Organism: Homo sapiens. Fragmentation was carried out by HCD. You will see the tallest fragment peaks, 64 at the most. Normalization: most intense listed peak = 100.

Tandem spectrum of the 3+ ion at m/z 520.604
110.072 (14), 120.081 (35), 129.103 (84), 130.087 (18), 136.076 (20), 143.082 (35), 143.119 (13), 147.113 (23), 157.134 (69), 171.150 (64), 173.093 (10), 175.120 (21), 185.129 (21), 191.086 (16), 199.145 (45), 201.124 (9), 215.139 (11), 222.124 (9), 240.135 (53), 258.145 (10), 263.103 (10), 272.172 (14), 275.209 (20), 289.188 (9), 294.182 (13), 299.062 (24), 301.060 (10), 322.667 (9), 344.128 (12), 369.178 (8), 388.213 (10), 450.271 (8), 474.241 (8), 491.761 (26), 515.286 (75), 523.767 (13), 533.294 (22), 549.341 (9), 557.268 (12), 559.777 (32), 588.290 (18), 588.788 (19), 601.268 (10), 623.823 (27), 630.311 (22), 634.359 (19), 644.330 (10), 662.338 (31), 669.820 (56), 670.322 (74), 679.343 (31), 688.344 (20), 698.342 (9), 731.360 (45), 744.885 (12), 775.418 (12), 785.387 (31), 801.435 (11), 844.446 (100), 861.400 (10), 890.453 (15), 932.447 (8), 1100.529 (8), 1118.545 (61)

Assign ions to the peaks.
| m/z | ion |
|---|---|
| 129.103 | y1-H2O |
| 130.087 | y1-NH3 |
| 147.113 | y1 |
| 157.134 | a2 |
| 185.129 | b2 |
| 258.145 | y4-H2O^2+ |
| 275.209 | y2 |
| 322.667 | y5-H2O^2+ |
| 344.128 | int PMD |
| 388.213 | y6^2+ |
| 515.286 | y4-H2O |
| 533.294 | y4 |
| 559.777 | y9^2+ |
| 623.823 | y10^2+ |
| 644.330 | y5-H2O |
| 662.338 | y5 |
| 679.343 | y11-H2O^2+ |
| 688.344 | y11^2+ |
| 698.342 | b12-H2O^2+ |
| 744.885 | y12^2+ |
| 775.418 | y6 |
| 785.387 | b7 |
| 890.453 | y7 |
| 1100.529 | y9-H2O |
| 1118.545 | y9 |

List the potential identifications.
ALEKPMDLEEEKK, probability 99%